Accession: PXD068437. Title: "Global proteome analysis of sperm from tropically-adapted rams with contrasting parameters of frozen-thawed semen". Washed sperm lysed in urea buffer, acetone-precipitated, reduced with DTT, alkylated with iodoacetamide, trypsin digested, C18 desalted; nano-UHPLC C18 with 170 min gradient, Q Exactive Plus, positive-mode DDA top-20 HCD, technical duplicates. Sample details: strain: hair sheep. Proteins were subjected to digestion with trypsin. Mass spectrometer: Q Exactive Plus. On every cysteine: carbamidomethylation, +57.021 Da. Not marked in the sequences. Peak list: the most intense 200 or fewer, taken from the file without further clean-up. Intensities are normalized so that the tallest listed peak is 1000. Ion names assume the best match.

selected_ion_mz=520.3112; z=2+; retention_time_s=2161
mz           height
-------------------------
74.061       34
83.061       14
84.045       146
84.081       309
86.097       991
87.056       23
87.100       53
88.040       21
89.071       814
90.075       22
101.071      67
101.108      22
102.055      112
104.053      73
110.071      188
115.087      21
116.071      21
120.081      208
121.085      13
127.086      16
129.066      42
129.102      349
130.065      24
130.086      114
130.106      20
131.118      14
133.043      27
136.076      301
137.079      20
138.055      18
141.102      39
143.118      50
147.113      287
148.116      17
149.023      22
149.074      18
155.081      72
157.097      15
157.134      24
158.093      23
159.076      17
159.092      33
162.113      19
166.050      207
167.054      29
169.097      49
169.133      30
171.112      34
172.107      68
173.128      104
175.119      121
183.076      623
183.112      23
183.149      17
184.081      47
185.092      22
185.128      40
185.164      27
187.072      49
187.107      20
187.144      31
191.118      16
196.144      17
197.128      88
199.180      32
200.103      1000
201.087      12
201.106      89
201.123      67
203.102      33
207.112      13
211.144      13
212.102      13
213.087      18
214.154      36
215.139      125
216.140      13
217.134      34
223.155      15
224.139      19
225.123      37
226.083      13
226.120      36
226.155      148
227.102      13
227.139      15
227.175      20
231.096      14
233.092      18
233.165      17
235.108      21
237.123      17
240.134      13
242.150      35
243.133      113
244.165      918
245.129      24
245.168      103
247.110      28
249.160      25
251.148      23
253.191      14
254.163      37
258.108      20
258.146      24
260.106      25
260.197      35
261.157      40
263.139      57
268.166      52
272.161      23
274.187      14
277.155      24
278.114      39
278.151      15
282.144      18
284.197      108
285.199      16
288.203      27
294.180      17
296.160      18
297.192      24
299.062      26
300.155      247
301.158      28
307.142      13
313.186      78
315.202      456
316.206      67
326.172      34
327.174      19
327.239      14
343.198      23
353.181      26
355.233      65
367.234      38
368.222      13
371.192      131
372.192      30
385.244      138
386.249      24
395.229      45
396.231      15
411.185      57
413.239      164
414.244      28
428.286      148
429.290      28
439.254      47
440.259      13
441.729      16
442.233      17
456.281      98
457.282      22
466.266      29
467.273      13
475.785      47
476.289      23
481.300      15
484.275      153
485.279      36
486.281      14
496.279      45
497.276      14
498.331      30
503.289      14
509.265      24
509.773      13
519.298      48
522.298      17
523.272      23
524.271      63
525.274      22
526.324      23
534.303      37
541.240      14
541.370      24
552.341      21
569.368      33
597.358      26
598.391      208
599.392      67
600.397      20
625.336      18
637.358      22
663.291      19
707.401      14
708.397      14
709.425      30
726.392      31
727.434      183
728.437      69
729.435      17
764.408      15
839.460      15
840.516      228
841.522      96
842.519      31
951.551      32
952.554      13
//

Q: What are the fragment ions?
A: y1 at 147.113; y2 at 244.165; y3 at 315.202; y4 at 428.286; y5 at 541.370; y6 at 598.391; y7 at 727.434; y8 at 840.516; b2 at 200.103; b3 at 313.186; b4 at 442.233; y1-H2O at 129.102; y1-NH3 at 130.086; y2-H2O at 226.155; y2-NH3 at 227.139; y3-H2O at 297.192; y7-H2O at 709.425; y9-NH3 at 951.551; y9-H2O++ at 475.785; b2-NH3 at 183.076; b3-NH3 at 296.160; b7-H2O at 707.401; a2 at 172.107; int AP-CO at 141.102; int GI-CO at 143.118; int IA-CO at 157.134; int EG-CO at 159.076; int AP at 169.097; int GI at 171.112; int IA at 185.128; int EG at 187.072; int II-CO at 199.180; int QL-CO at 214.154; int LE-CO at 215.139; int LE-H2O at 225.123; int II at 227.175; int QL at 242.150; int LE at 243.133; int LEG-H2O at 282.144; int GII at 284.197; int LEG at 300.155; int QLE-H2O at 353.181; int GIIA at 355.233; int QLE at 371.192; int LEGI at 413.239; imm. E-H2O at 84.045; imm. K-NH3 at 84.081; imm. L/I at 86.097; imm. Q at 101.071; imm. K at 101.108; imm. E at 102.055; imm. L/I M+1 at 87.100; y1-H2O M+1 at 130.106; y1 M+1 at 148.116; b2-NH3 M+1 at 184.081; b2 M+1 at 201.106; int LE-CO M+1 at 216.140; y2 M+1 at 245.168; int GII M+1 at 285.199; int LEG M+1 at 301.158; y3 M+1 at 316.206; int QLE M+1 at 372.192; int LEGI M+1 at 414.244; y4 M+1 at 429.290; y9-H2O++ M+1 at 476.289; y6 M+1 at 599.392; y6 M+2 at 600.397; y7 M+1 at 728.437; y7 M+2 at 729.435; y8 M+1 at 841.522; y8 M+2 at 842.519; y9-NH3 M+1 at 952.554

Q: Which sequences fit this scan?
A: AQLEGIIAPK
Conf.: firm, 99%

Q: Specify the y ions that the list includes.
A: y1, y2, y3, y4, y5, y6, y7 and y8.

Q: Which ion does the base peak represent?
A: The signal at m/z 200.103 is annotated b2: the first 2 residues (AQ), charge 1+.

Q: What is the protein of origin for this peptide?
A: Dynein axonemal light intermediate chain 1 (DNALI1, A0AC11C0E2), residues 248 to 257.

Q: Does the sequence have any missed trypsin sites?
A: No, none.